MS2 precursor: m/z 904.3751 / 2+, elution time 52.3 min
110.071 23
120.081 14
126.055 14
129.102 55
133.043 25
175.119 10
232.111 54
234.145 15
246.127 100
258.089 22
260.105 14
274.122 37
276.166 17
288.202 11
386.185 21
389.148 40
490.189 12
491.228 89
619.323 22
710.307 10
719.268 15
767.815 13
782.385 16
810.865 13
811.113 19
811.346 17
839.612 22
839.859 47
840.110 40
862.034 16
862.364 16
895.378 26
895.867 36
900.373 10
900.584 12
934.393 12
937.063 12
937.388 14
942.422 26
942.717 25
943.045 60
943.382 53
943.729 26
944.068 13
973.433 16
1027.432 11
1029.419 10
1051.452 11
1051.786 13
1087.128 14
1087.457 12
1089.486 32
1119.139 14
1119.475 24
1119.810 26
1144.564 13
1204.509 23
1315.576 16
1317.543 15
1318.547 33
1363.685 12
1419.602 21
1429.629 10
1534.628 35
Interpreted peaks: 234.145 = y2 +KS, 491.228 = y4 +PC[Carbamidomethyl], 619.323 = y5 +K, 782.385 = y6 +Y, 942.422 = y7 +C[Carbamidomethyl], 1089.486 = y8 +F, 1204.509 = y9 +D, 1318.547 = y10 +N, 1419.602 = y11 +T, 710.307 = y11^2, 1534.628 = y12 +D, 767.815 = y12^2, 274.122 = b2 +C[Carbamidomethyl]L, 389.148 = b3 +D, 719.268 = b6 +TND, 133.043 = a1, 246.127 = a2, 895.378 = prec-18^2, 895.867 = prec-17^2, 258.089 = PC[Carbamidomethyl] internal, 386.185 = KPC[Carbamidomethyl] internal, 120.081 = imm. F
Proposed peptide: C[Carbamidomethyl]LDTNDFC[Carbamidomethyl]YKPC[Carbamidomethyl]KS
Confidence: 0.99
Could also be: none
Modifications: carbamidomethylation on C1, carbamidomethylation on C8 and carbamidomethylation on C12
Calculated monoisotopic mass: 1806.7375 Da
Error: -1.0 ppm
Matched intensity: 44%
Cleavages seen: 10 of 13
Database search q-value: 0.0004
Precursor neutral mass: 1806.736 Da
Cleavage: one end was not made by the enzyme

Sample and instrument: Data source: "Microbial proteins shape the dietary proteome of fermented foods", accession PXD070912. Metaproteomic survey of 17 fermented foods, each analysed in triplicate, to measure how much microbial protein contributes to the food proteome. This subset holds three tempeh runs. Conditions of this sample: material: tempeh; extract: SDS lysate, S-Trap tryptic peptides. Proteins were proteolysed with trypsin. Tandem mass spectra were obtained on Orbitrap Exploris 480 by means of HCD fragmentation.